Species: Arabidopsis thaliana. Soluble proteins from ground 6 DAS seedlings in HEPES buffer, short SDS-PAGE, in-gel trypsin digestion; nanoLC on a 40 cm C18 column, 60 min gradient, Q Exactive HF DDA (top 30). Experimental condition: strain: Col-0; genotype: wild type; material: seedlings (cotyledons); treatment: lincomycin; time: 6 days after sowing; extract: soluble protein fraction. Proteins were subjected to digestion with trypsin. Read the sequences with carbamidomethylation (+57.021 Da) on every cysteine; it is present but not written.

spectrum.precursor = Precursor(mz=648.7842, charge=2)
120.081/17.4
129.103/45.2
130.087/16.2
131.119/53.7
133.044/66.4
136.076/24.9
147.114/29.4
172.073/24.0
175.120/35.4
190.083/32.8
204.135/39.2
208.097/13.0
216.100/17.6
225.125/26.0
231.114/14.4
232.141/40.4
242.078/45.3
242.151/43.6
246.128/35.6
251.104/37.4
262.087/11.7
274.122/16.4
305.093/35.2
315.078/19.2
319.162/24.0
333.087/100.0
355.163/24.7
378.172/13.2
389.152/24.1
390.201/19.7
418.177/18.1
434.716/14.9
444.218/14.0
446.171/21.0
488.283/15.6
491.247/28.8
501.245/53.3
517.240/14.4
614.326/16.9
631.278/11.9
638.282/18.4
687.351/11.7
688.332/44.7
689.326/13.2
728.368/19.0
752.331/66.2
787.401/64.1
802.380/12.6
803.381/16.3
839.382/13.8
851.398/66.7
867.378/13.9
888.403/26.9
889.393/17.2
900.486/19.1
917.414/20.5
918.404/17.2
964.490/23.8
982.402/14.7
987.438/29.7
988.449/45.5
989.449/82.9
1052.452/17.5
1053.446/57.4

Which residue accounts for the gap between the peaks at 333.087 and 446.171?
Gap of 113.084 observed, consistent with residue mass 113.084 for leucine or isoleucine (L/I).

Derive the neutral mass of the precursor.
Taking the proton mass 1.00728 off the m/z and then multiplying by 2 gives 1295.554 Da.

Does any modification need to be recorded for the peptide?
Yes. Mods: deamidation on N1 and oxidation on M7.

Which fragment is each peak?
{"y1 +K": 147.114, "y2 +G": 204.135, "y3 +D": 319.162, "y4 +A": 390.201, "y5 +T": 491.247, "y6 +M(+15.99)": 638.282, "y7 +N": 752.331, "y8 +V": 851.398, "y9 +I": 964.490, "b3 +N(+0.98)GC": 333.087, "b4 +I": 446.171, "y1-H2O": 129.103, "y1-NH3": 130.087, "y7-CH4SO": 688.332, "y8-CH4SO": 787.401, "y9-CH4SO": 900.486, "b3-H2O": 315.078, "a3": 305.093, "a4": 418.177, "imm. C(cam)": 133.044}

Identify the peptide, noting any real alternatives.
N(+0.98)GCIVNM(+15.99)TADGK - secure, 98%

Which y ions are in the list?
y1, y2, y3, y4, y5, y6, y7, y8 and y9.

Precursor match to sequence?
theoretical_mz=648.7816; error=+4.1 ppm.